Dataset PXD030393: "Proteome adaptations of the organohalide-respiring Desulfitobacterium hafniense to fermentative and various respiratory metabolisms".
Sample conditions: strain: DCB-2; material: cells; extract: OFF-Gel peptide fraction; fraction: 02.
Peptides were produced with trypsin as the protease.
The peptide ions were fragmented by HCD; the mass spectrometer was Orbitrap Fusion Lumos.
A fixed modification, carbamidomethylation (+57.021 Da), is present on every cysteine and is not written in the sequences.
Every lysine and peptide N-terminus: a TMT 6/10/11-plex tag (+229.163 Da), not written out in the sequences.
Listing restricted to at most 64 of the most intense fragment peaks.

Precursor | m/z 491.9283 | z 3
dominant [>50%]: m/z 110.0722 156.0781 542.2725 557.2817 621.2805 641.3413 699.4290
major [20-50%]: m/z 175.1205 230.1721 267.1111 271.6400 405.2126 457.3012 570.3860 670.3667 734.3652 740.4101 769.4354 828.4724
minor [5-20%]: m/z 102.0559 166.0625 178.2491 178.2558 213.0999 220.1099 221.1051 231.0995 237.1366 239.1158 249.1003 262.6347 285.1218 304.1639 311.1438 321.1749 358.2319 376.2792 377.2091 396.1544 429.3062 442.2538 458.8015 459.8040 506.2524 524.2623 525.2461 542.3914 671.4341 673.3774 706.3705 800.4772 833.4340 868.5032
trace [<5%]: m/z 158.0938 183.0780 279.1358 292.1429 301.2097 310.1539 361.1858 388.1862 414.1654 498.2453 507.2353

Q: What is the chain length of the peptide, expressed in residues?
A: Residues: 10.

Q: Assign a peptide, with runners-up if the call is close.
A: M[Oxidation]EDIVVHTER
P(correct): 99%
Other contenders: none close

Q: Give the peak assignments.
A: 175.1205 y1; 304.1639 y2; 405.2126 y3; 542.2725 y4; 271.6400 y4^2+; 641.3413 y5; 321.1749 y5^2+; 740.4101 y6; 377.2091 b1; 506.2524 b2; 621.2805 b3; 734.3652 b4; 833.4340 b5; 158.0938 y1-17; 388.1862 y3-17; 524.2623 y4-18; 525.2461 y4-17; 262.6347 y4-18^2+; 442.2538 b2-64; 557.2817 b3-64; 670.3667 b4-64; 769.4354 b5-64; 868.5032 b6-64; 706.3705 a4; 221.1051 int. HT-18; 231.0995 int. TE; 237.1366 int. VH; 239.1158 int. HT; 102.0559 immonium E; 110.0722 immonium H; 230.1721 whole tag

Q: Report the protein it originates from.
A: Global transcriptional regulator CodY (codY, B8FRG7), residues 63 to 72.

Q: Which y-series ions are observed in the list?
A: y1, y2, y3, y4, y5 and y6.

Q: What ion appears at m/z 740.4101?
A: Ion: y6. m/z: 740.4101. Corresponds to the last 6 residues (VVHTER), charge 1+.